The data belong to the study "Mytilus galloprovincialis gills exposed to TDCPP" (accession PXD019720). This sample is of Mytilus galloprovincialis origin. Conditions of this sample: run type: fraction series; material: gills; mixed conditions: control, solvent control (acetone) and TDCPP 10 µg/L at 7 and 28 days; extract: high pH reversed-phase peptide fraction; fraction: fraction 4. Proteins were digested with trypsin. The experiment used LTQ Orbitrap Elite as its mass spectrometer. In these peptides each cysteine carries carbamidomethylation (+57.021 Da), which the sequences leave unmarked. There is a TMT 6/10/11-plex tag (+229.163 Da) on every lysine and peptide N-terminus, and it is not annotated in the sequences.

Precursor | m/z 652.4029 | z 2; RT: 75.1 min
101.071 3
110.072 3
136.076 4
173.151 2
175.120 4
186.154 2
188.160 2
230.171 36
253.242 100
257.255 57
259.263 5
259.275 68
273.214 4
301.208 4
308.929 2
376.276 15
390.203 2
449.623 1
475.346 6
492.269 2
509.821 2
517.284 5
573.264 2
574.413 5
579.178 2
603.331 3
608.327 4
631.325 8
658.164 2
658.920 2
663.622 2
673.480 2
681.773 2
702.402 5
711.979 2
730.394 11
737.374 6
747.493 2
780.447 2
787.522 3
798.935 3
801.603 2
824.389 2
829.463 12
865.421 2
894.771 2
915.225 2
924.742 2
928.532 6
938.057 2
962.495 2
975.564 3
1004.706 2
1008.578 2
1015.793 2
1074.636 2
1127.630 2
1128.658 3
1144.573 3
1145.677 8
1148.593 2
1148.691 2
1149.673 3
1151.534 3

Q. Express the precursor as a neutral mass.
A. Using (m/z − 1.00728) × 2, the mass is 1302.791 Da.

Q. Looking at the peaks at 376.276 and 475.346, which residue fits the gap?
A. A difference of 99.070 is observed; it matches valine (V), residue mass 99.068.

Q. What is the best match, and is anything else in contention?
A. ASENVVVK
Reliability: 99%

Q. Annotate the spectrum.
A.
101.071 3 unknown
110.072 3 unknown
136.076 4 unknown
173.151 2 unknown
175.120 4 unknown
186.154 2 unknown
188.160 2 unknown
230.171 36 intact tag
253.242 100 unknown
257.255 57 unknown
259.263 5 unknown
259.275 68 unknown
273.214 4 a1
301.208 4 b1
308.929 2 unknown
376.276 15 y1
390.203 2 unknown
449.623 1 unknown
475.346 6 y2
492.269 2 unknown
509.821 2 unknown
517.284 5 b3
573.264 2 unknown
574.413 5 y3
579.178 2 unknown
603.331 3 a4
608.327 4 unknown
631.325 8 b4
658.164 2 unknown
658.920 2 unknown
663.622 2 unknown
673.480 2 y4
681.773 2 unknown
702.402 5 a5
711.979 2 unknown
730.394 11 b5
737.374 6 unknown
747.493 2 unknown
780.447 2 unknown
787.522 3 y5
798.935 3 unknown
801.603 2 unknown
824.389 2 unknown
829.463 12 b6
865.421 2 unknown
894.771 2 unknown
915.225 2 unknown
924.742 2 unknown
928.532 6 b7
938.057 2 unknown
962.495 2 unknown
975.564 3 unknown
1004.706 2 unknown
1008.578 2 unknown
1015.793 2 unknown
1074.636 2 unknown
1127.630 2 unknown
1128.658 3 unknown
1144.573 3 unknown
1145.677 8 unknown
1148.593 2 unknown
1148.691 2 unknown
1149.673 3 unknown
1151.534 3 unknown

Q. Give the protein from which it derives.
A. Myosin III (MGAL_10B027943, A0A8B6E3F7), residues 844 to 851.

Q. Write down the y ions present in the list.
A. y1, y2, y3, y4 and y5.

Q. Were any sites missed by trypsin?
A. No site was missed.

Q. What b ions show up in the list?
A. b1, b3, b4, b5, b6 and b7.